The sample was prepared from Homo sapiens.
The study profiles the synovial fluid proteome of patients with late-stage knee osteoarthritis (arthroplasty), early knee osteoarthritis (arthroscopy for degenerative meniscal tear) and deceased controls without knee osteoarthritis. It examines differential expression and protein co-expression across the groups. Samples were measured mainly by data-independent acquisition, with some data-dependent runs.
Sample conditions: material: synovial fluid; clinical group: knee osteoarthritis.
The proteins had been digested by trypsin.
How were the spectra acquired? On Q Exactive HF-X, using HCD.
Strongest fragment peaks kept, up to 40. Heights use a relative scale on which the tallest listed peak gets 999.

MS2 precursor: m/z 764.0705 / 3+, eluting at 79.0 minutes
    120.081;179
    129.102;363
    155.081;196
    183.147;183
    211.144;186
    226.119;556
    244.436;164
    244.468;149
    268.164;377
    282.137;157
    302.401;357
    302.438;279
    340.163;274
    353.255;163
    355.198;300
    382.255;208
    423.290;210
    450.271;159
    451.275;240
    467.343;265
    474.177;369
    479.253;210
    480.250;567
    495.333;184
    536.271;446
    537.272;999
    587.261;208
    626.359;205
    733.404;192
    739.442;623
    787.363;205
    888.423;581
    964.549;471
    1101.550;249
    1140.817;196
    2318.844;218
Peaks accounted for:
* 474.177 = y4
* 587.261 = y5 +L
* 787.363 = y7 +SL
* 888.423 = y8 +T
* 1101.550 = y10 +NV
* 626.359 = b6
* 739.442 = b7 +L
* 964.549 = b9 +PQ
* 340.163 = internal PQN
Rank 1: LNAAK[Carbamidomethyl]ALPQPQNVTSLLGC[Carbamidomethyl]TH (30%) or [Carbamidomethyl]-LNAAKALPQPQNVTSLLGC[Carbamidomethyl]TH (10%)
The fragments leave the site open.